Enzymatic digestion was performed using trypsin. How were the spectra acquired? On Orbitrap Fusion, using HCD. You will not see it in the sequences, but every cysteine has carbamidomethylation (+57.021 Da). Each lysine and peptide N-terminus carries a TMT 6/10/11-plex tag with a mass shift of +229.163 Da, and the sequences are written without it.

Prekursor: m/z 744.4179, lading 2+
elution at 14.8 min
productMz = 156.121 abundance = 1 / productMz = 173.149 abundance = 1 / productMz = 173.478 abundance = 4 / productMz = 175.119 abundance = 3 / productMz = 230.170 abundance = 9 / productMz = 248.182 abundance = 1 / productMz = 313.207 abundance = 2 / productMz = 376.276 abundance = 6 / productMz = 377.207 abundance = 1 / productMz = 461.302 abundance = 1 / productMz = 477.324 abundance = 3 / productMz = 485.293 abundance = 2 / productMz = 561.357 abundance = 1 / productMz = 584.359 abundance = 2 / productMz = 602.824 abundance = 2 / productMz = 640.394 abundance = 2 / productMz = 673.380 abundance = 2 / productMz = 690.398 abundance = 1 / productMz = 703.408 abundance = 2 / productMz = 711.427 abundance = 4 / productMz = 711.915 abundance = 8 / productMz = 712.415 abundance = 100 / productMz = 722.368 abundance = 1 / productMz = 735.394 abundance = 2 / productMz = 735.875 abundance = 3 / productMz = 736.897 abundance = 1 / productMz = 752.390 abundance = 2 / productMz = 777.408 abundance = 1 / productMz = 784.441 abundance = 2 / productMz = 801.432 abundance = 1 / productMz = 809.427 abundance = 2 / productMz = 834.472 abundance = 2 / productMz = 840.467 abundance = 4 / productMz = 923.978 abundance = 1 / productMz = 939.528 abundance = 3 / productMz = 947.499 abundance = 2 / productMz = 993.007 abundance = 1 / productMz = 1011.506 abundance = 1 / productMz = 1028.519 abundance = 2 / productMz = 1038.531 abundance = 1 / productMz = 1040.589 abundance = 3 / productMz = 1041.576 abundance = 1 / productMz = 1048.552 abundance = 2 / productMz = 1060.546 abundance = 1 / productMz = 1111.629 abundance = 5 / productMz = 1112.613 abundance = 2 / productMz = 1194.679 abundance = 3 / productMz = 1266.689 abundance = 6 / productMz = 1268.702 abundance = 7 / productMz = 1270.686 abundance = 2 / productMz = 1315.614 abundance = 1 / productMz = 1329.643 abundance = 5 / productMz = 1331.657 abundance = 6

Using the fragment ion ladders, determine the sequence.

From precursor m/z 744.4179 and charge 2+, the neutral mass comes to 1486.821 Da.

Here is the y series, read from the C-terminus and starting from water plus a proton (19.018):
y1 376.276: +357.258 = K(+229.16)
y2 477.324: +101.048 = T
y3 640.394: +163.070 = Y
y4 711.427: +71.033 = A
y5 840.467: +129.040 = E
y6 939.528: +99.061 = V
y7 1040.589: +101.061 = T
y8 1111.629: +71.040 = A
Spacing between the final y ion and MH+: 376.20 = M(+15.99) with the terminal +229.16

b fragments, read from the N-terminus, starting with one proton (1.007):
b1 377.207: +376.200 = M(+15.99) with the terminal +229.16
b 777.408: +400.201 = a gap, left open
b 1011.506: +234.098 = tentatively A + Y, or F + S, or H + P, order unknown
Delta (MH+ - H2O - last b): 458.31 = tentatively K(+229.16) + T, order unknown

We match the spectrum to M[Oxidation]ATVEAYTK, calculated mass 1486.811 Da.

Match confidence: high
Matched peaks: [(376.276, "y1"), (477.324, "y2"), (640.394, "y3"), (711.427, "y4"), (840.467, "y5"), (939.528, "y6"), (1040.589, "y7"), (1111.629, "y8"), (377.207, "b1"), (777.408, "b5"), (1011.506, "b7"), (485.293, "b3-CH4SO"), (584.359, "b4-CH4SO"), (784.441, "b6-CH4SO"), (1048.552, "b8-CH4SO"), (712.415, "parent-CH4SO(2+)"), (230.170, "whole tag")]